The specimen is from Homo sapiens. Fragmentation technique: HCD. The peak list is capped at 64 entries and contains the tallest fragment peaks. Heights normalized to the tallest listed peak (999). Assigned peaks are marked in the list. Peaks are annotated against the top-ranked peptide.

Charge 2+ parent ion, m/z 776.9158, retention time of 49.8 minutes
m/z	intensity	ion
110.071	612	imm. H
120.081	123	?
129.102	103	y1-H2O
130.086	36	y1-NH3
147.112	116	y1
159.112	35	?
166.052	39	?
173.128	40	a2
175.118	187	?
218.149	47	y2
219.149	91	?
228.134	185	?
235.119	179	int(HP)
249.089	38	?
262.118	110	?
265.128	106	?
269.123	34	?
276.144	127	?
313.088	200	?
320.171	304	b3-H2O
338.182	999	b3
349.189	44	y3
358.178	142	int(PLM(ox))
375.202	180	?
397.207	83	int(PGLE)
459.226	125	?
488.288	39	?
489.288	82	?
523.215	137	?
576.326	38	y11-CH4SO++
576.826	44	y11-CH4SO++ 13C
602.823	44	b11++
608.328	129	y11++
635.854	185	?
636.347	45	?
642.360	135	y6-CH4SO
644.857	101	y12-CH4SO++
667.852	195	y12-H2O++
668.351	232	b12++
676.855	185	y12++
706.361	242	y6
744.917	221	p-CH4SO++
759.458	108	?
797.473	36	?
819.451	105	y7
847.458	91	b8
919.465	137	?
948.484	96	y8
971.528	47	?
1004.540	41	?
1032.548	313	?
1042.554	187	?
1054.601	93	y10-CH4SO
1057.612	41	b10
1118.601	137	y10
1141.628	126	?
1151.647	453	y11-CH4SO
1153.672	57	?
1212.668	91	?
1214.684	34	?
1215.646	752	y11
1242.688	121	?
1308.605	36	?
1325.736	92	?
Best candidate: TVHPGLELPLM(ox)MAK (prob. 0.99)
PTMs: oxidation on M11 | Formula: C69H117N17O19S2 | Calculated monoisotopic mass: 1551.8153 Da | Precursor error: +1.1 ppm | Share of listed intensity explained: 63% | Taxon: Homo sapiens